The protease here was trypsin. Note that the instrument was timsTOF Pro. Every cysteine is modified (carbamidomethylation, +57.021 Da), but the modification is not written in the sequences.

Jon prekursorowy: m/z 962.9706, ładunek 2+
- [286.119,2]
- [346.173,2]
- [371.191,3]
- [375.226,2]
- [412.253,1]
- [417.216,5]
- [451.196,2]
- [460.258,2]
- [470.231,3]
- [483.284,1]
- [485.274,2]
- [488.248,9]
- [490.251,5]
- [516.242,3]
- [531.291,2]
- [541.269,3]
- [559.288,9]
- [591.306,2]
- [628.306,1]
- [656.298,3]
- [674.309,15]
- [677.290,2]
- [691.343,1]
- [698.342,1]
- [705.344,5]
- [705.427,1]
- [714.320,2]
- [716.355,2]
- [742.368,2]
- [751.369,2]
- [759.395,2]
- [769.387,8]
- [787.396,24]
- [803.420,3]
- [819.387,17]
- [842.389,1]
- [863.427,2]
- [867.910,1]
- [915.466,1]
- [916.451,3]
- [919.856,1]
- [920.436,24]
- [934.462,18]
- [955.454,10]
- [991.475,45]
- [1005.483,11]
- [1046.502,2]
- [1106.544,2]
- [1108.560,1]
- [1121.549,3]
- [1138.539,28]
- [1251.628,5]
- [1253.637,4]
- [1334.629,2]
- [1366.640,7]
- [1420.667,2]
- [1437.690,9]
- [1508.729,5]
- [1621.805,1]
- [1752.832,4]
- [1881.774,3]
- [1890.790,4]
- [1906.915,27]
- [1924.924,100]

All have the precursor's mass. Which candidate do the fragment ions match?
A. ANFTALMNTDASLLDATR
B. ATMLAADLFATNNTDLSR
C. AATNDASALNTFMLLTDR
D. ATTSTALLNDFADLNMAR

Option B. b and y ion matches: 0 for A, 20 for B, 0 for C and 1 for D.

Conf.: confident
Ion assignments: precursor = 1924.924, y9 = 991.475, y10 = 1138.539, b8 = 787.396, y8 = 920.436, b9 = 934.462, y7 = 819.387, b7 = 674.309, b10 = 1005.483, y13 = 1437.690, b6 = 559.288, b5 = 488.248, b8-H2O = 769.387, y12 = 1366.640, y6 = 705.344, b4 = 417.216, y14 = 1508.729, y4 = 490.251, y11 = 1251.628, y16 = 1752.832, internal LAAD = 371.191, b7-H2O = 656.298, b6-H2O = 541.269, b5-H2O = 470.231, b9-H2O = 916.451, b13 = 1334.629, b11 = 1106.544, y5 = 591.306, a6 = 531.291, y3 = 375.226, a5 = 460.258, y13-NH3 = 1420.667, b3-H2O = 286.119, y16-H2O++ = 867.910, y15 = 1621.805